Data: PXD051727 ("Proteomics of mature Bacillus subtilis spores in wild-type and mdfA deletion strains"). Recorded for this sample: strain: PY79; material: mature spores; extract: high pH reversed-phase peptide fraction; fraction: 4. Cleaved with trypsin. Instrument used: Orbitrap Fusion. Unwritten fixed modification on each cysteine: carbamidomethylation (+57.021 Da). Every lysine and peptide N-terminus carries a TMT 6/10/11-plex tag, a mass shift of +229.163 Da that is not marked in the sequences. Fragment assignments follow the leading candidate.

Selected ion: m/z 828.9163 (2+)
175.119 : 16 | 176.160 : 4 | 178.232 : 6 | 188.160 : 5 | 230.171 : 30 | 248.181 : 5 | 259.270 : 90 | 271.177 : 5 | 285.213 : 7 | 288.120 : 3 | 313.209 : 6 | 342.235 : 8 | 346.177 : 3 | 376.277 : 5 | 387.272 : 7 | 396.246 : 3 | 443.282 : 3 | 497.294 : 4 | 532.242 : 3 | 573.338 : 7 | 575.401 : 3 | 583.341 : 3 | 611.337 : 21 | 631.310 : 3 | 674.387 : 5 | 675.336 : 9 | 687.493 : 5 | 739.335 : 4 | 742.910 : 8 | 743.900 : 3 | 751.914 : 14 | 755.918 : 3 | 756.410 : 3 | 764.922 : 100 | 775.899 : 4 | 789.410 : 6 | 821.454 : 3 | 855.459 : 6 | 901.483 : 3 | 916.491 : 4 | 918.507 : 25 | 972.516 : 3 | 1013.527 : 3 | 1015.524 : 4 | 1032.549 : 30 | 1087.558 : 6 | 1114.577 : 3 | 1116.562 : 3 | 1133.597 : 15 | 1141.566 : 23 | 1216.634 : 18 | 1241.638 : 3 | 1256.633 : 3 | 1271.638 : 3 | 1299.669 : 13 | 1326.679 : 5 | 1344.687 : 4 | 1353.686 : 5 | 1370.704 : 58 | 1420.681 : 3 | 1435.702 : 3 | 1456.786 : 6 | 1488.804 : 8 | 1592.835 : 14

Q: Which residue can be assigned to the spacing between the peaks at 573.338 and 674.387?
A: The spacing of 101.049 matches threonine (T), whose residue mass is 101.048.

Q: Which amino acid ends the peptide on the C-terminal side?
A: Residue: arginine (R).

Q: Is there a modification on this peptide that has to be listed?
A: Yes. Modification entry: oxidation on M1 and oxidation on M2.

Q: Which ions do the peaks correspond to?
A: y1 +R (175.119); y3 +VI (387.272); y5 +GE (573.338); y6 +T (674.387); y7 +F (821.454); y8 +P (918.507); y9 +N (1032.549); y10 +T (1133.597); b4 (739.335); y2-NH3 (271.177); y8-NH3 (901.483); y9-NH3 (1015.524); y10-NH3 (1116.562); y11-CH4SO (1216.634); b4-CH4SO (675.336); intact tag (230.171)

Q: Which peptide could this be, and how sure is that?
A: M(ox)M(ox)TNPFTGEVIR
Assignment confidence: 0.99

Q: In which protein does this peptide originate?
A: Uncharacterized protein YojN (yojN, O31850), residues 164 to 175.

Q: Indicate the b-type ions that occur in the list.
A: b4.

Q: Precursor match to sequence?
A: Taking 828.9180 as the calculated m/z, the error equals -2.0 ppm.

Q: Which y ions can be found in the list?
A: y1, y3, y5, y6, y7, y8, y9 and y10.